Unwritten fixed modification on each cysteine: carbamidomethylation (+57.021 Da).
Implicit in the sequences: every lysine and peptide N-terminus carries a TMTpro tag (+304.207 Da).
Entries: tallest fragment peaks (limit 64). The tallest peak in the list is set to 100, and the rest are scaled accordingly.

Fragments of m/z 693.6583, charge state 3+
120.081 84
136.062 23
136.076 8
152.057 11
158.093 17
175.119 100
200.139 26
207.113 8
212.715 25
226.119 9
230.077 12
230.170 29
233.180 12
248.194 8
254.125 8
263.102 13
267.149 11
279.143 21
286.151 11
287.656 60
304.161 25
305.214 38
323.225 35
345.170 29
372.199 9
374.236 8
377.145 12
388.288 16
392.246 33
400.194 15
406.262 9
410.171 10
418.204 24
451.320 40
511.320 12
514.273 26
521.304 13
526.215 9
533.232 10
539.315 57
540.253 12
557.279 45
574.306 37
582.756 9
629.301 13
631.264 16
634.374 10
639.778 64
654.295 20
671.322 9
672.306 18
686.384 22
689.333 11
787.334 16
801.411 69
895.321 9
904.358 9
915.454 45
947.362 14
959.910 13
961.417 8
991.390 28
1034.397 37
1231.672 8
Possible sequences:
#1 SFFDNISCDDNRER (near certain, 99%)
Elemental formula: C80[13C]7H132N24[15N]2O31S; Error: +4.0 ppm; Explained intensity: 67%; Backbone bonds with an ion: 10 of 13; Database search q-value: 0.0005; Protein match: Protein LSM14 homolog A (Lsm14a, Q8K2F8); Residues: 367-380; Organism: Mus musculus; Neutral mass: 2077.953 Da; Order taken from the database: S7-D9, N11-R12
Fragment ions:
  175.119 y1
  304.161 y2
  574.306 y4
  287.656 y4 2+
  689.333 y5
  345.170 y5 2+
  526.215 y8 2+
  582.756 y9 2+
  639.778 y10 2+
  392.246 b1
  539.315 b2
  686.384 b3
  801.411 b4
  915.454 b5
  158.093 y1-NH3
  286.151 y2-H2O
  557.279 y4-NH3
  279.143 y4-NH3 2+
  671.322 y5-H2O
  672.306 y5-NH3
  787.334 y6-NH3
  947.362 y7-NH3
  1034.397 y8-NH3
  631.264 y10-NH3 2+
  521.304 b2-H2O
  511.320 a2
  230.077 internal-DN
  263.102 internal-FD
  377.145 internal-FDN
  400.194 internal-NRE
  410.171 internal-FFD
  120.081 immonium F
  305.214 whole tag

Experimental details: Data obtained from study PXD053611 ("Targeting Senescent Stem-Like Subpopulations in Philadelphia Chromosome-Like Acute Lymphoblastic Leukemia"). The biological source of the sample is Mus musculus. Sample conditions: run type: fraction series; material: leukemia cells from xenograft; health: CRLF2-rearranged Ph-like B-cell acute lymphoblastic leukemia; treatment: ruxolitinib in vivo; extract: TiO2 phosphopeptide enrichment; mixed channels: ruxolitinib 0, 3, 7, 28, 56 days in two xenograft models; fraction: 15. The proteins had been digested by trypsin. Setup: Q Exactive HF, HCD.